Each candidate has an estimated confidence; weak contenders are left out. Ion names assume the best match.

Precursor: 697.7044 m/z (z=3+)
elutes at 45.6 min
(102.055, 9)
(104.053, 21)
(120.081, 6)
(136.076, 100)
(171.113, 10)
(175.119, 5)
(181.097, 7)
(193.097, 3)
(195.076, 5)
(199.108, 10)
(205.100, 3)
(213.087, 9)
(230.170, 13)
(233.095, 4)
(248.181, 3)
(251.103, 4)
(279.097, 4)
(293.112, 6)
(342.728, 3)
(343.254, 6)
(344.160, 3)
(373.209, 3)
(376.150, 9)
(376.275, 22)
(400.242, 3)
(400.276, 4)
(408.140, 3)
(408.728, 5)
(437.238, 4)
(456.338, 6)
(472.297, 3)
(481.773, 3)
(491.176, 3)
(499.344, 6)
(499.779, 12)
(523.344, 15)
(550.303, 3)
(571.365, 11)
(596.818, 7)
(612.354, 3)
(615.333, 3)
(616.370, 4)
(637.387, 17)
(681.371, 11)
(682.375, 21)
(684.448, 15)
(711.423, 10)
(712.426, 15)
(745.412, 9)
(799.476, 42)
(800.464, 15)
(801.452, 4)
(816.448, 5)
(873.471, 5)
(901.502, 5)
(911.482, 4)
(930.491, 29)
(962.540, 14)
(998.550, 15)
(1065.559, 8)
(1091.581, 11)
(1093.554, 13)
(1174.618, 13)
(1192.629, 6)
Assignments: 376.275 -> y1; 523.344 -> y2; 637.387 -> y3; 901.502 -> y5; 998.550 -> y6; 499.779 -> y6²⁺; 343.254 -> b1; 456.338 -> b2; 616.370 -> b3; 745.412 -> b4; 816.448 -> b5; 873.471 -> b6; 930.491 -> b7; 1093.554 -> b8; 1065.559 -> a8; 171.113 -> int(PT-CO); 181.097 -> int(PT-H2O); 199.108 -> int(PT); 102.055 -> imm. E; 120.081 -> imm. F; 136.076 -> imm. Y; 230.170 -> cleaved tag
Top candidate: (tmt)-ILC(cam)EAGGYPTYNFK(tmt)
Match confidence: 99%
Mods: a TMT 6/10/11-plex tag on the N-terminus, carbamidomethylation on C3 and a TMT 6/10/11-plex tag on K14
Formula: C91[13C]8H149N19[15N]2O26S
Source protein: Aldehyde ferredoxin oxidoreductase (DQK91_14670, A0A6P1ZDK1)
Protein positions: 254-267
Species: Oceanidesulfovibrio marinus
Precursor neutral mass: 2090.091 Da
Specificity: one end was not made by the enzyme

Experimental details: The sample derives from Oceanidesulfovibrio marinus. Conditions of this sample: run type: fraction series; strain: CS1; material: cells. For digestion, trypsin was used. Instrument = Q Exactive Plus; fragmentation = HCD.